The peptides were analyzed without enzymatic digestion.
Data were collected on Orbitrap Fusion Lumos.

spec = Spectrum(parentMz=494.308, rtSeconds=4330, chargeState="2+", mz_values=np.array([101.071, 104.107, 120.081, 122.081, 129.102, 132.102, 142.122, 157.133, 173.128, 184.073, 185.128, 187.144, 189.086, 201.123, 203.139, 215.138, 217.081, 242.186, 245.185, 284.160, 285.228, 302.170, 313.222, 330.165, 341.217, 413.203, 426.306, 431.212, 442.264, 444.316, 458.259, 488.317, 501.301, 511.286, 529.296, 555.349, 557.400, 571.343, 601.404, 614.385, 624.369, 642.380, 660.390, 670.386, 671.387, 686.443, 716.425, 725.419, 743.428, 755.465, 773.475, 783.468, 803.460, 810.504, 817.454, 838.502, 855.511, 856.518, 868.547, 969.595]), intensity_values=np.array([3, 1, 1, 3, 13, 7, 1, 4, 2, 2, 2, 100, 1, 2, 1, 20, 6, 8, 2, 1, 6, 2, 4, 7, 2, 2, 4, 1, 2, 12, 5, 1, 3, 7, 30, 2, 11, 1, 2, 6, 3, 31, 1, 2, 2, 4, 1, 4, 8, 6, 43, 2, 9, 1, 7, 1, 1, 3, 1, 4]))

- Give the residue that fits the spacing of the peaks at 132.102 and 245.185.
  The difference is 113.083, which corresponds to leucine or isoleucine (L/I), residue mass 113.084.

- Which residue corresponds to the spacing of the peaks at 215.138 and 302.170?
  gap=87.032; residue=serine (S); residue mass=87.032

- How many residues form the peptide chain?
  Residue count: 9.

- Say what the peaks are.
  132.102 y1 +L
245.185 y2 +L
444.316 y4 +KA
557.400 y5 +I
686.443 y6 +E
773.475 y7 +S
215.138 b2 +TL
302.170 b3 +S
431.212 b4 +E
743.428 b7 +IKA
856.518 b8 +L
426.306 y4-H2O
755.465 y7-H2O
868.547 y8-H2O
284.160 b3-H2O
413.203 b4-H2O
725.419 b7-H2O
838.502 b8-H2O
187.144 a2
157.133 AL-CO internal
173.128 LS-CO internal
185.128 AL internal
189.086 SE-CO internal
201.123 LS internal
217.081 SE internal
242.186 IK internal
313.222 IKA internal
330.165 LSE internal
442.264 EIKA internal
458.259 SEIK internal

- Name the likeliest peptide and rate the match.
  1. TLSEIKALL | confident

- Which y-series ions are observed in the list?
  y1, y2, y4, y5, y6 and y7.